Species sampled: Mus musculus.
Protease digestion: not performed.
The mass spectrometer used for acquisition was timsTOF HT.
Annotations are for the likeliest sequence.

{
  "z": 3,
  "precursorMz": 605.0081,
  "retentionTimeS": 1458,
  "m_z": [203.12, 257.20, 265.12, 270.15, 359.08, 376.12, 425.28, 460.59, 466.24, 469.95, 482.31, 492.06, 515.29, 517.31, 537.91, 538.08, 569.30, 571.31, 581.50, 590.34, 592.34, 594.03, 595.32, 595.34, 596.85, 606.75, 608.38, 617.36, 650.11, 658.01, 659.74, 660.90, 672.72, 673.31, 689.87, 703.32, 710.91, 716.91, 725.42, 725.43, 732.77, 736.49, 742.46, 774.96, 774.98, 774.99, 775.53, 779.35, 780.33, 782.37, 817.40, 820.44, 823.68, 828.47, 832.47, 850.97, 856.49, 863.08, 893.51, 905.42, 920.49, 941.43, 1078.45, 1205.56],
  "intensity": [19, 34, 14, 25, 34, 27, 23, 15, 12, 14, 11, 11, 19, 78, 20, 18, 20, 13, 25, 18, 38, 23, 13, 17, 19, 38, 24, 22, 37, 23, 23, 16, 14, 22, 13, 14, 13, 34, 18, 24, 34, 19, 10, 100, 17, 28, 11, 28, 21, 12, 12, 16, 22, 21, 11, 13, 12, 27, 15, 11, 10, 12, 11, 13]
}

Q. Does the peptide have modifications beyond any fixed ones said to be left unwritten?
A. None.

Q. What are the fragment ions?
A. 608.38 (y5), 425.28 (y7^2 +LK), 596.85 (y10^2 +VDE), 660.90 (y11^2 +K), 725.42 (y12^2 +E), 774.96 (y13^2 +V), 856.49 (y14^2 +Y), 265.12 (b2 +TY), 716.91 (y12-NH3^2), 817.40 (b7-H2O), 832.47 (b14-H2O^2)

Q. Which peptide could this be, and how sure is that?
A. TYVEKVDELKKKYGI
Conf.: confident

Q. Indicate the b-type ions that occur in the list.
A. b2.

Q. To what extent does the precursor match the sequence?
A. Theory gives m/z 605.0084; the error is then -0.5 ppm.